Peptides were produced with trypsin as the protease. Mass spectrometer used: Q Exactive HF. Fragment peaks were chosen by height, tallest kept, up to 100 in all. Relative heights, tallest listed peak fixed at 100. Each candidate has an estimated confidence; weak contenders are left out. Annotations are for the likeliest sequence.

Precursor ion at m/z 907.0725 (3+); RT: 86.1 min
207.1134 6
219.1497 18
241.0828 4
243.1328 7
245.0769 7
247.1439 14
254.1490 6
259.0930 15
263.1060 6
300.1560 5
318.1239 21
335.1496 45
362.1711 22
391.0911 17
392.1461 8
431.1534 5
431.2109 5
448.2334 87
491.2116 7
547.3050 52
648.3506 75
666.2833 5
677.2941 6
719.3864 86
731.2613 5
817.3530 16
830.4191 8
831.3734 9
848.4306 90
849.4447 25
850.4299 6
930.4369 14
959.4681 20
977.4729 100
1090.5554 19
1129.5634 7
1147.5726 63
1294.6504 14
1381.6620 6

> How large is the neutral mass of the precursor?
Neutral mass: 2718.196 Da; formula: (m/z − 1.00728) × 3.

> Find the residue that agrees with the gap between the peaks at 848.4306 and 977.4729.
The residue matching the gap of 129.0423 is glutamate (E), residue mass 129.0426.

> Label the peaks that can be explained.
a(2) (219.1497) | internal EE-H2O (241.0828) | internal LE (243.1328) | internal DE (245.0769) | b(2) (247.1439) | internal EE (259.0930) | internal GLE (300.1560) | y(2)-NH3 (318.1239) | y(2) (335.1496) | b(3) (362.1711) | internal C(cam)DD (391.0911) | internal FDE (392.1461) | internal DEW (431.1534) | y(3)-NH3 (431.2109) | y(3) (448.2334) | b(4) (491.2116) | y(4) (547.3050) | y(5) (648.3506) | b(5) (677.2941) | y(6) (719.3864) | b(7)-H2O (817.3530) | y(7)-H2O (830.4191) | y(7) (848.4306) | b(8)-H2O (930.4369) | y(8)-H2O (959.4681) | y(8) (977.4729) | y(9) (1090.5554) | y(10)-H2O (1129.5634) | y(10) (1147.5726) | y(11) (1294.6504)

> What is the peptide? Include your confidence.
* VFDEWGTIC(cam)DDSFGLEEATVIC(cam)R (0.99)